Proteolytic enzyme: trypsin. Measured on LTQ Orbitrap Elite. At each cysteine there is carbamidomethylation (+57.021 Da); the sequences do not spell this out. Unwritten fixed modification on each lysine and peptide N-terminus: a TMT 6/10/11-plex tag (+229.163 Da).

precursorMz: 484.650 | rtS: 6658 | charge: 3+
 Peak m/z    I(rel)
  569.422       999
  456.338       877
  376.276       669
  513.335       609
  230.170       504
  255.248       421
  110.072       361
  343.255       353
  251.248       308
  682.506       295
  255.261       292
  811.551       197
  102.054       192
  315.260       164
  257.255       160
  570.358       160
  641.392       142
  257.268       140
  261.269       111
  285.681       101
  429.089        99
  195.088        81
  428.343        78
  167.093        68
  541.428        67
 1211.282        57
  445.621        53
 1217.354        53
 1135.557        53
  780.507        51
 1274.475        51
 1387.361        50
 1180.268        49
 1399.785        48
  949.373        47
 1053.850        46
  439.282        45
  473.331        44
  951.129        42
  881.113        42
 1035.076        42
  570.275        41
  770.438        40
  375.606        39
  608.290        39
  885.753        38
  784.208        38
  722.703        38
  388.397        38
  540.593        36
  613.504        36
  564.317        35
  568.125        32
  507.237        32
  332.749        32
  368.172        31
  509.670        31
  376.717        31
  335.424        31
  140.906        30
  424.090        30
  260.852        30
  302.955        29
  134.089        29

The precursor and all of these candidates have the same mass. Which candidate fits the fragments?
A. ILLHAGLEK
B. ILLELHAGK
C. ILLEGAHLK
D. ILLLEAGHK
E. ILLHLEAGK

Answer: D

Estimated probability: 99%
Peak annotations:
* 376.276 = y1 +K
* 513.335 = y2 +H
* 570.358 = y3 +G
* 285.681 = y3++
* 641.392 = y4 +A
* 770.438 = y5 +E
* 343.255 = b1 +I
* 456.338 = b2 +L
* 569.422 = b3 +L
* 682.506 = b4 +L
* 811.551 = b5 +E
* 376.717 = y5-H2O++
* 315.260 = a1
* 428.343 = a2
* 541.428 = a3
* 167.093 = internal GH-CO
* 195.088 = internal GH
* 102.054 = immonium E
* 110.072 = immonium H
* 230.170 = intact tag